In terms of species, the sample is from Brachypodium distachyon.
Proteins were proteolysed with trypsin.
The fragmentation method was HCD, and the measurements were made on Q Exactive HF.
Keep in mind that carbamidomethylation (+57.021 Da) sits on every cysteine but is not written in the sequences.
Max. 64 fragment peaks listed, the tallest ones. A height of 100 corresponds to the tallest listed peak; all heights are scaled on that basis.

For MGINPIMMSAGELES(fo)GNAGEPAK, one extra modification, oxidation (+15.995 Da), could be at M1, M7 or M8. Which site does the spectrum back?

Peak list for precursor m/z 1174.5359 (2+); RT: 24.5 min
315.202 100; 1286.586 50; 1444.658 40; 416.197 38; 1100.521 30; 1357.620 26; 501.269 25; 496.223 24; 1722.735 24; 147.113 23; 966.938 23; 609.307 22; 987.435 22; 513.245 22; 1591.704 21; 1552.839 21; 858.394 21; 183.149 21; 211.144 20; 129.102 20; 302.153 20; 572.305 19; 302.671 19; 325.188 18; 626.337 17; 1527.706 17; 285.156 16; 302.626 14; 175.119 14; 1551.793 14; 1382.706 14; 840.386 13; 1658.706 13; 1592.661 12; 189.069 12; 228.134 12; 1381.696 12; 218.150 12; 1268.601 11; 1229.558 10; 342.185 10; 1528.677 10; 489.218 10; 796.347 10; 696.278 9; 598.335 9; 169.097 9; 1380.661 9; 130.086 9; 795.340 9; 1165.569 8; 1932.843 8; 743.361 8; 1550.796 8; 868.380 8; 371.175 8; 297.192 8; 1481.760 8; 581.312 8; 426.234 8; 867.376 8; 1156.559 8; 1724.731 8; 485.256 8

Site: M8. Peptide: MGINPIMM(ox)SAGELES(fo)GNAGEPAK. Judged by y16^2+ at 796.347 and y16 at 1591.704, the fit is to M8 and not to M7. On the basis of b4 at 416.197, y19^2+ at 966.938 and y17 at 1722.735, the site that fits is M8, not M1.

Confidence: probable, 90%
What each peak is: 129.102 -> y1-H2O, 130.086 -> y1-NH3, 147.113 -> y1, 169.097 -> PA internal, 183.149 -> PI-CO internal, 189.069 -> b2, 211.144 -> PI internal, 218.150 -> y2, 228.134 -> IN internal, 285.156 -> GIN internal, 297.192 -> y3-H2O, 302.153 -> b3, 315.202 -> y3, 325.188 -> INP internal, 342.185 -> PIM internal, 416.197 -> b4, 426.234 -> y4-H2O, 485.256 -> a5, 489.218 -> PIMM(ox) internal, 496.223 -> b5-NH3, 501.269 -> y5, 513.245 -> b5, 572.305 -> y6, 598.335 -> a6, 609.307 -> b6-NH3, 626.337 -> b6, 743.361 -> y8, 796.347 -> y16^2+, 840.386 -> y9-H2O, 858.394 -> y9, 966.938 -> y19^2+, 987.435 -> y10, 1100.521 -> y11, 1229.558 -> y12, 1286.586 -> y13, 1357.620 -> y14, 1444.658 -> y15, 1591.704 -> y16, 1722.735 -> y17, 1932.843 -> y19